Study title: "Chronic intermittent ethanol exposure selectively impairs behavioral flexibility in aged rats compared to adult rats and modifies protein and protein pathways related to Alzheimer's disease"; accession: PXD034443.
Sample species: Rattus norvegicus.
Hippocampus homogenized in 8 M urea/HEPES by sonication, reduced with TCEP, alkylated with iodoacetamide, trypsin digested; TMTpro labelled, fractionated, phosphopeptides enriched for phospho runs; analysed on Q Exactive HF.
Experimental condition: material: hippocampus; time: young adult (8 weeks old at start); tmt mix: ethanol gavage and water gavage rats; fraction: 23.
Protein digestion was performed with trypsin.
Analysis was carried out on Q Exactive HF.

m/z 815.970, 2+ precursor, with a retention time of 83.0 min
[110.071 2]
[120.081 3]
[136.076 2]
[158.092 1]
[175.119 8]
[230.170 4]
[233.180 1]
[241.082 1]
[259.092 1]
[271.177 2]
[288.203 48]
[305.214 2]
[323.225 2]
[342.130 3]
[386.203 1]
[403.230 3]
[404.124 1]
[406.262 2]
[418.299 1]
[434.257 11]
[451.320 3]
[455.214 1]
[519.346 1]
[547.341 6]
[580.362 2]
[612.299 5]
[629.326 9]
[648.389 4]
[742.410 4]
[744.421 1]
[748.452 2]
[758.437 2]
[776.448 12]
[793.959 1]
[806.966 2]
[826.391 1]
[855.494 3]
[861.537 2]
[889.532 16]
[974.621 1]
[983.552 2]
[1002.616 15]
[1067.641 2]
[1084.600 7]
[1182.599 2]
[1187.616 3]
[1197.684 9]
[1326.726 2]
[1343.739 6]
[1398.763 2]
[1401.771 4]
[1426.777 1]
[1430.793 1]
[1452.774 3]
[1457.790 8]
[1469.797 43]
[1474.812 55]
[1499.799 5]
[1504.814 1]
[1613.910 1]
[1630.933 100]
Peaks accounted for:
- y1, 175.12
- y2, 288.20
- y3, 403.23
- y5, 629.33
- y6, 742.41
- y7, 855.49
- y8, 983.55
- y9, 1084.60
- y10, 1197.68
- b1, 434.26
- b2, 547.34
- b3, 648.39
- b4, 776.45
- b5, 889.53
- b6, 1002.62
- b9, 1343.74
- y1-NH3, 158.09
- y2-NH3, 271.18
- y3-NH3, 386.20
- y5-NH3, 612.30
- b4-H2O, 758.44
- a1, 406.26
- a2, 519.35
- a4, 748.45
- a5, 861.54
- a6, 974.62
- parent-H2O²⁺, 806.97
- parent, 1630.93
- internal-PED, 342.13
- internal-LPED, 455.21
- whole tag, 305.21
Shortlist:
#1 [TMTpro]-EITQLLPEDLR, 99%
Chemical formula: C66[13C]7H124N16[15N]2O23
Calculated monoisotopic mass: 1629.9262 Da
Intensity explained: 65%
Cleavages seen: 9 of 10
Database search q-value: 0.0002
Stretches of unproven order: P7-E8